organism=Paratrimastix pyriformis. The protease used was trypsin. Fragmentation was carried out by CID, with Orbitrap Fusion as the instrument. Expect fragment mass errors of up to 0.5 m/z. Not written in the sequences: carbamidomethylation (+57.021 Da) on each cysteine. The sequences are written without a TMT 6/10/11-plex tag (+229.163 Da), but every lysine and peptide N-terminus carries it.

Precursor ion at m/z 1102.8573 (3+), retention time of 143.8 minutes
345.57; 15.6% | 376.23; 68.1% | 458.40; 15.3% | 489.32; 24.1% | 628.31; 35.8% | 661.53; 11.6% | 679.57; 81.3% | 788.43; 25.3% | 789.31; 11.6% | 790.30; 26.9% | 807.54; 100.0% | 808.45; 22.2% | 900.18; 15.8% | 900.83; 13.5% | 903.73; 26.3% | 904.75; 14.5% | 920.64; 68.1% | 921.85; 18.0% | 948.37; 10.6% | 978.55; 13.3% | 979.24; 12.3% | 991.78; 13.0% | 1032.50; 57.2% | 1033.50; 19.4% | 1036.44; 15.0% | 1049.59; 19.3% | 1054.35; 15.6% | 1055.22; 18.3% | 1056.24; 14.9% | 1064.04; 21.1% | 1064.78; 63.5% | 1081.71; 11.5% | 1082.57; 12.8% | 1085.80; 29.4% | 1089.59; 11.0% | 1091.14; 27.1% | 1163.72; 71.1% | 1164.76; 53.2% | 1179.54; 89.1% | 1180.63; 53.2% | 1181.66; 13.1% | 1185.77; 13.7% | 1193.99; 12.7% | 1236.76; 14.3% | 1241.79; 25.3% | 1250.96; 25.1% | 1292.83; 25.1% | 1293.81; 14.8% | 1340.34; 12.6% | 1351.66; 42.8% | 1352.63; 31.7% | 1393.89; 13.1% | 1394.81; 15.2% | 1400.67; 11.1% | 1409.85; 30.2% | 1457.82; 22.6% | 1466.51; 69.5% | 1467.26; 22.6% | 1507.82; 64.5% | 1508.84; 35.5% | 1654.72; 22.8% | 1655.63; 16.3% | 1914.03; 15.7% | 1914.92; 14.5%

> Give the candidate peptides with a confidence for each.
DIGICDEFGDGVM(+15.99)DGSTEGGEIQW(+3.99)LK 0.90

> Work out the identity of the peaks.
376.23: y1; 458.40: b2; 489.32: y2; 628.31: b4; 661.53: y3-H2O; 679.57: y3; 788.43: b5; 789.31: b5 iso1; 807.54: y4; 808.45: y4 iso1; 900.83: y14 2+; 903.73: b6 or y5-NH3; 920.64: y5; 948.37: b16-H2O 2+; 978.55: y16 2+; 1032.50: b7; 1033.50: b7 iso1; 1036.44: y17 2+; 1049.59: y6; 1064.78: y18 2+; 1089.59: y7-NH3; 1163.72: y8; 1164.76: y8 iso1; 1179.54: b8; 1180.63: b8 iso1; 1193.99: b21 2+ or y20-H2O 2+; 1236.76: b9; 1241.79: b22-H2O 2+; 1292.83: y9; 1293.81: y9 iso1; 1340.34: y22 2+; 1351.66: b10; 1352.63: b10 iso1; 1393.89: y10; 1400.67: b24-H2O 2+; 1409.85: b24 2+; 1466.51: b25 2+; 1507.82: b12; 1508.84: b12 iso1; 1654.72: b13; 1655.63: b13 iso1; 1914.03: b16; 1914.92: b16 iso1